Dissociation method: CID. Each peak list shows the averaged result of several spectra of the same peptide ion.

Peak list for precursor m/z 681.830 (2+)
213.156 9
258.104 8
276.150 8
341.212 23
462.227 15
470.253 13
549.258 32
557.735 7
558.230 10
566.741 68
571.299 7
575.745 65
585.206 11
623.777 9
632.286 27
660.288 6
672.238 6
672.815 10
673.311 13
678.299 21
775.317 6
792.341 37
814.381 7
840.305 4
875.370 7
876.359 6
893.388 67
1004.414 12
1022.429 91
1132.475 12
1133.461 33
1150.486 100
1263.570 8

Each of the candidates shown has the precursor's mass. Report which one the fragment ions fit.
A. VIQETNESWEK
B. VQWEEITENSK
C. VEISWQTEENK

Chosen: A (VIQETNESWEK). b and y ions matched in the spectrum: 16 for A, 2 for B and 2 for C.

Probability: 99%
Labelled peaks: {"213.156": "b2", "258.104": "int(QE)", "276.150": "y2", "341.212": "b3", "462.227": "y3", "470.253": "b4", "549.258": "y4", "566.741": "y9-H2O++", "571.299": "b5", "575.745": "y9++", "623.777": "y10-NH3++", "632.286": "y10++", "660.288": "y5-H2O", "672.815": "parent-H2O++", "673.311": "parent-NH3++", "678.299": "y5", "775.317": "y6-NH3", "792.341": "y6", "814.381": "b7", "875.370": "y7-H2O", "876.359": "y7-NH3", "893.388": "y7", "1004.414": "y8-H2O", "1022.429": "y8", "1132.475": "y9-H2O", "1133.461": "y9-NH3", "1150.486": "y9", "1263.570": "y10"}